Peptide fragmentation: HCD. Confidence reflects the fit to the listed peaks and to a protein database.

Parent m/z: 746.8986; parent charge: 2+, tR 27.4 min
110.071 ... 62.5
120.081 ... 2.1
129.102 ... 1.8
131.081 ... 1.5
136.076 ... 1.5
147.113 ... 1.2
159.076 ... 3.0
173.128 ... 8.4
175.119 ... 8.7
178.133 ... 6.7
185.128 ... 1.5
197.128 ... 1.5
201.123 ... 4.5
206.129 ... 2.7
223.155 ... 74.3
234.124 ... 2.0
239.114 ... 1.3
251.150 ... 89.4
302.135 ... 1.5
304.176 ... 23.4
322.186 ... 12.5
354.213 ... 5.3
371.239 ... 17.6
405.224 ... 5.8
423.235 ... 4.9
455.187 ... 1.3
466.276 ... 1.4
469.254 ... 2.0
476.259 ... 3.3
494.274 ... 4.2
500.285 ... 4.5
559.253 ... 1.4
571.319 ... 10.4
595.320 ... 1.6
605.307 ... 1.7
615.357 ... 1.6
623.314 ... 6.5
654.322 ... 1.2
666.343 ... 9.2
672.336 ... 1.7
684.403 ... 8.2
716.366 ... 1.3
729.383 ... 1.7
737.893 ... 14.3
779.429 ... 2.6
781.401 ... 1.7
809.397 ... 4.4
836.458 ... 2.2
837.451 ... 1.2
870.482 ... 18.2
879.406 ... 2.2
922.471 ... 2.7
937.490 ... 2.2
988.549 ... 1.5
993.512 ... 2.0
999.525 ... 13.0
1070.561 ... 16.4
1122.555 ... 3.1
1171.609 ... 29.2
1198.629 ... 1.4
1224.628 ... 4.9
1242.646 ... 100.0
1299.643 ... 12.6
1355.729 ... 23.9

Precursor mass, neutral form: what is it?
In daltons, 1491.783, from (m/z − 1.00728) × 2.

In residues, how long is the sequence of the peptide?
The peptide has 13 residues.

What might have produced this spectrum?
HLATAEWIAEPVR (confidence 99%)

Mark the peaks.
1242.646	y11+
251.150	b2+
223.155	a2+
110.071	immonium H
1171.609	y10+
1355.729	y12+
304.176	b3-H2O+
870.482	y7+
371.239	y3+
1070.561	y9+
737.893	p-H2O++
999.525	y8+
322.186	b3+
571.319	y5+
175.119	y1+
684.403	y6+
623.314	b6+
405.224	b4-H2O+
354.213	y3-NH3+
1224.628	y11-H2O+
423.235	b4+
500.285	y4+
809.397	b7+
494.274	b5+
476.259	b5-H2O+
1122.555	b10+
922.471	b8+
993.512	b9+
605.307	b6-H2O+
781.401	a7+
595.320	a6+
302.135	int(TAE)
185.128	int(LA)
197.128	int(PV)
466.276	a5+

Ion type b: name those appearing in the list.
b2, b3, b4, b5, b6, b7, b8, b9 and b10.

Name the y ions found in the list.
y1, y3, y4, y5, y6, y7, y8, y9, y10, y11 and y12.